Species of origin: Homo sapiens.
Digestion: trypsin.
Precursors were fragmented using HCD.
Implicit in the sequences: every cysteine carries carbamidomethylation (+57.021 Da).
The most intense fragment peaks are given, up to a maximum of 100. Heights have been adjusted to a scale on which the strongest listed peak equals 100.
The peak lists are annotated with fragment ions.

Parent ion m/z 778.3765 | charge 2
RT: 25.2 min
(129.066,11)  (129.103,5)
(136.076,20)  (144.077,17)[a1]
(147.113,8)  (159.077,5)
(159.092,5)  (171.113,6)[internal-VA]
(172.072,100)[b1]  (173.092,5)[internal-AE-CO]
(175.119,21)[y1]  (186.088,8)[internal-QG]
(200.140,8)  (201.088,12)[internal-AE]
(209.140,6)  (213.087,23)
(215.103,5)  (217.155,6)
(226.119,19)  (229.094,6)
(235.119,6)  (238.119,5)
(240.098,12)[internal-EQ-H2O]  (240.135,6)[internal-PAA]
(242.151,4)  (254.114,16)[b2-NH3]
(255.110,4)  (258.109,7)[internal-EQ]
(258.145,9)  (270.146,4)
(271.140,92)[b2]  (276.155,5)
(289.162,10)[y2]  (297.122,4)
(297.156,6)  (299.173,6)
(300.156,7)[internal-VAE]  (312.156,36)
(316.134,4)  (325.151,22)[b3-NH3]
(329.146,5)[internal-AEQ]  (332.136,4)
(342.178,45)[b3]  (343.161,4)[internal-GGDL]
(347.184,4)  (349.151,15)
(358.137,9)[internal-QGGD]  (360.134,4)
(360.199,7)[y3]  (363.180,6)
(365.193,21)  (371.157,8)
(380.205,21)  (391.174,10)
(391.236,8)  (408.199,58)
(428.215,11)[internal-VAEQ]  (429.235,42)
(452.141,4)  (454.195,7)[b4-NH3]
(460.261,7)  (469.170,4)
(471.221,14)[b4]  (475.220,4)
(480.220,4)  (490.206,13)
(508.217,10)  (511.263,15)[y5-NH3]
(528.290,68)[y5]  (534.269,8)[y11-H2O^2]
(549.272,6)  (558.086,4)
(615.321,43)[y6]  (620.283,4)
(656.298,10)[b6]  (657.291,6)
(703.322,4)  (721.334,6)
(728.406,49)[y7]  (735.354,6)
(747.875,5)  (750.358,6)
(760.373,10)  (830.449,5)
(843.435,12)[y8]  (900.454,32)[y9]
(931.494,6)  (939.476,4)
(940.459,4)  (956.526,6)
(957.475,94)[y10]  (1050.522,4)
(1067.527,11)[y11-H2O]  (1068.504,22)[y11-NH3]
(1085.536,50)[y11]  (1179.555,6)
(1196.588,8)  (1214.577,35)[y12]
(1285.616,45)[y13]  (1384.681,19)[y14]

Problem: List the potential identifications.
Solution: [Carbamyl]-QVAEQGGDLSPAANR
Chance of being right: 99%